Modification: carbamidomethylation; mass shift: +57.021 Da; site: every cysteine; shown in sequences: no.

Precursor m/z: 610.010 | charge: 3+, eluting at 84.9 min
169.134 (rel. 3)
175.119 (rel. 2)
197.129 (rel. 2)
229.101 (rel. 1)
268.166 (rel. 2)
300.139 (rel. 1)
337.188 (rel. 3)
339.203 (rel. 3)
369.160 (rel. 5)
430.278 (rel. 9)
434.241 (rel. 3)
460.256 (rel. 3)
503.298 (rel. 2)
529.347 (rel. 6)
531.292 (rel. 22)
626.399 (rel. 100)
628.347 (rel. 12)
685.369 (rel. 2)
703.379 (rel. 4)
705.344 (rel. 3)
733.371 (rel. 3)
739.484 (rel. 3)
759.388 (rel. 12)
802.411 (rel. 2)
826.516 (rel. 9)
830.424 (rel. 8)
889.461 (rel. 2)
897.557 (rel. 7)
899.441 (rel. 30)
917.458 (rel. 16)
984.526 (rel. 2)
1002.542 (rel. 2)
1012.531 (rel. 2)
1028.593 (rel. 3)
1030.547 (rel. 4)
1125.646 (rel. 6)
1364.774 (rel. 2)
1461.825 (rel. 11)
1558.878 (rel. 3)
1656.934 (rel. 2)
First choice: ATPPPPAAPMASIPVAAIR
Confidence in the match: 99%
Not ruled out: -
Elemental formula: C83H138N22O22S | Matched intensity: 67% | Source protein: Dihydrolipoyllysine-residue succinyltransferase component of 2-oxoglutarate dehydrogenase complex, mitochondrial (g.42201, A0A1B6GT63) | Residues: 208-226
Identified fragments: 626.399 (y(6)), 531.292 (internal PPPPAA), 1461.825 (y(15)), 430.278 (y(4)), 826.516 (y(8)), 897.557 (y(9)), 1125.646 (y(11)), 529.347 (y(5)), 703.379 (b(8)), 434.241 (internal PPPAA), 339.203 (internal PVAA), 337.188 (internal PPAA), 1558.878 (y(16)), 739.484 (y(7)), 169.134 (internal PV-CO), 460.256 (internal PPPPA), 1028.593 (y(10)), 175.119 (y(1)), 1364.774 (y(14)), 197.129 (internal PV), 268.166 (internal PVA), 685.369 (b(8)-H2O), 229.101 (internal PM), 300.139 (internal APM)

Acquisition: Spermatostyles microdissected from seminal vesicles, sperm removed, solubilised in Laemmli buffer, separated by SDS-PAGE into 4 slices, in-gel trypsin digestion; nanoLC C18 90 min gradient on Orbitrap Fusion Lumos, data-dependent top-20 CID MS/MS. Recorded for this sample: organism: Cuerna striata; material: spermatostyles (pooled from several males); extract: SDS-PAGE gel slice, in-gel tryptic digest; fraction: gel slice 3. Digestion: trypsin. Which instrument? Orbitrap Fusion Lumos.